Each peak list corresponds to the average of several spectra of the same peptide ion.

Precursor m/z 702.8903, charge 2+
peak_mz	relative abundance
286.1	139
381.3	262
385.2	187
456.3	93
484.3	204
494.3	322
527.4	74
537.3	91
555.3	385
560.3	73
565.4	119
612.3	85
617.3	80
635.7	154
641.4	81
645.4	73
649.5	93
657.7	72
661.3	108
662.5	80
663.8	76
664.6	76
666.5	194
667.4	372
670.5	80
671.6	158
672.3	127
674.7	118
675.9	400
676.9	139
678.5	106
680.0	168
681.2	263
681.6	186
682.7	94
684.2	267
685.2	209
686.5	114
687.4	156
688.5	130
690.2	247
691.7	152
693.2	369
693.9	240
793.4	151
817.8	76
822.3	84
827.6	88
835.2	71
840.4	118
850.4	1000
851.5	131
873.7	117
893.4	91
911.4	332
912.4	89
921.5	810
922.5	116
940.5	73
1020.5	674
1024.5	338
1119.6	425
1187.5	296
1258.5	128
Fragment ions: y3 381.3; y4 494.3; y5 565.4; y6 678.5; y7 793.4; y8 850.4; y9 921.5; y10 1020.5; y11 1119.6; y11(2+) 560.3; y13(2+) 645.4; b3 286.1; b4 385.2; b5 484.3; b6 555.3; b7 612.3; b9 840.4; b10 911.4; b11 1024.5; b12 1187.5; b13 1258.5; b6-H2O 537.3; b10-H2O 893.4; a5 456.3; a6 527.4; parent-H2O(2+) 693.9; y8 iso1 851.5; b10 iso1 912.4; y9 iso1 922.5
Peptide: DGIVVAGDIALYAK
Match confidence: 0.99
Close rivals: none close
PTMs: none
Elemental formula: C64H105N15O20
Monoisotopic mass: 1403.7660 Da
Bond coverage: 12 of 13
Source protein: Hydroxymethylglutaryl-CoA synthase (hcs1, P54874)
Residues: 141-154
Residues whose order the peaks leave open: G2-I3

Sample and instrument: Organism of origin: Schizosaccharomyces pombe. Fragmentation by CID. The fragment scans are low resolution (about ±0.5 m/z).